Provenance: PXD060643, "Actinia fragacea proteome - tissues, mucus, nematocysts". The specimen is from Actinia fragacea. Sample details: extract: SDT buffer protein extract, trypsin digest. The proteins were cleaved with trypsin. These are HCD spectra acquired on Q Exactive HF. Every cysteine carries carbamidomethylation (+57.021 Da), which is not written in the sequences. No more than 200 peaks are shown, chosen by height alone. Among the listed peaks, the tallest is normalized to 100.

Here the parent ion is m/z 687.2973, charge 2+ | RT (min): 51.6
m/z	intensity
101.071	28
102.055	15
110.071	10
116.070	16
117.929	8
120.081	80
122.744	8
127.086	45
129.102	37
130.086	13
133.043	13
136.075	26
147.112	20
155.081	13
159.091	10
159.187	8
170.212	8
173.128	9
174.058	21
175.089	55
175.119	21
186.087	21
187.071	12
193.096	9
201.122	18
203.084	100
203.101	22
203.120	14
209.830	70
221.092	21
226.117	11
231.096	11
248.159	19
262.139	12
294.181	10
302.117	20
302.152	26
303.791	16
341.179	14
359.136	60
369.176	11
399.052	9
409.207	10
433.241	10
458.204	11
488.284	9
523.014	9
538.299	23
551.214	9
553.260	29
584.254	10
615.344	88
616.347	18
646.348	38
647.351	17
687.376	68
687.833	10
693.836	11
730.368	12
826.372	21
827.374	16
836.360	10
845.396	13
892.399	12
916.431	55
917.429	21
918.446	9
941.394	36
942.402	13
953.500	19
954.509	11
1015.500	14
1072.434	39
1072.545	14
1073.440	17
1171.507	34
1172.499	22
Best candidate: AMVMDCIGSFDK (prob. 99%)
Mods: only the fixed ones | Molecular formula: C57H92N14O19S3 | Monoisotopic mass: 1372.5825 Da | Share of listed intensity explained: 33% | Order taken from the database: A1-M2, C6-I7, G8-S9
Peak annotations: imm(F) (120.081), y1-H2O (129.102), y1-NH3 (130.086), imm(C(cam)) (133.043), y1 (147.112), a2 (175.089), b2 (203.084), y2 (262.139), b3 (302.152), y3 (409.207), y5 (553.260), y7 (826.372), y7 isotope (827.374), y8 (941.394), y8 isotope (942.402), y9 (1072.434), y9 isotope (1073.440), y10 (1171.507)